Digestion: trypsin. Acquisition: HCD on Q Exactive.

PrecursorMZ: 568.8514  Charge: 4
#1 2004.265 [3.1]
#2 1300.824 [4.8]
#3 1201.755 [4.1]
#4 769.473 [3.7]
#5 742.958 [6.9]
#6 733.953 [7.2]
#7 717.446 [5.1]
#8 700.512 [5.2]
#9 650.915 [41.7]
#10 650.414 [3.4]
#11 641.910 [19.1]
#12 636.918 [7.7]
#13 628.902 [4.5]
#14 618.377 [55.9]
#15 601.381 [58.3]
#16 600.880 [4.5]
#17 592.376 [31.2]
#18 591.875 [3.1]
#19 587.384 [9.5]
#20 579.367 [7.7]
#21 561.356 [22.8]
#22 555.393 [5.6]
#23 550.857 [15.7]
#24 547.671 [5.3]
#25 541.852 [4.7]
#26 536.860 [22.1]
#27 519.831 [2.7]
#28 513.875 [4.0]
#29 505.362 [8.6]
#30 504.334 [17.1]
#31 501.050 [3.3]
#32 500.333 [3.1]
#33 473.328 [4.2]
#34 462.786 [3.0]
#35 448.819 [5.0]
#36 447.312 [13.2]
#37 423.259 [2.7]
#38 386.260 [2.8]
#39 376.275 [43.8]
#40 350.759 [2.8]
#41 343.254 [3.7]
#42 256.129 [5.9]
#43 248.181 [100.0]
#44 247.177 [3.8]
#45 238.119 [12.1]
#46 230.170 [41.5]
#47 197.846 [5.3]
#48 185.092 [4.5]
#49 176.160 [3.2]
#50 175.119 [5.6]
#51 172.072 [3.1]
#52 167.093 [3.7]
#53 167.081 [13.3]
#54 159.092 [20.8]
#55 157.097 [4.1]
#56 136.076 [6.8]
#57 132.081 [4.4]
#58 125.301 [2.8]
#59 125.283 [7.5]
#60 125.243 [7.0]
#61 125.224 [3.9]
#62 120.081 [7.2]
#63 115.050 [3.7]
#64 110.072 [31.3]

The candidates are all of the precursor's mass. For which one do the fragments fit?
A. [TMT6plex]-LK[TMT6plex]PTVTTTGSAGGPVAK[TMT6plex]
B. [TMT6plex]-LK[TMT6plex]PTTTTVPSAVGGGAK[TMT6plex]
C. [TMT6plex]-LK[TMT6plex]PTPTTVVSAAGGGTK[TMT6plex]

Choice B ([TMT6plex]-LK[TMT6plex]PTTTTVPSAVGGGAK[TMT6plex]). b and y ions with a match: 7 for A, 16 for B and 4 for C.

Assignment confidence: 99%
Peak annotations: 376.275 y1, 447.312 y2, 504.334 y3, 561.356 y4, 618.377 y5, 717.446 y6, 343.254 b1, 700.512 b2, 350.759 b2++, 500.333 b5++, 550.857 b6++, 1201.755 b7, 601.381 b7++, 1300.824 b8, 650.915 b8++, 742.958 b10++, 541.852 b6-H2O++, 592.376 b7-H2O++, 641.910 b8-H2O++, 733.953 b10-H2O++, 769.473 b11-H2O++, 115.050 int GG, 157.097 int VG, 167.081 int PS-H2O, 172.072 int GGG, 185.092 int PS, 238.119 int PSA-H2O, 256.129 int PSA, 230.170 cleaved tag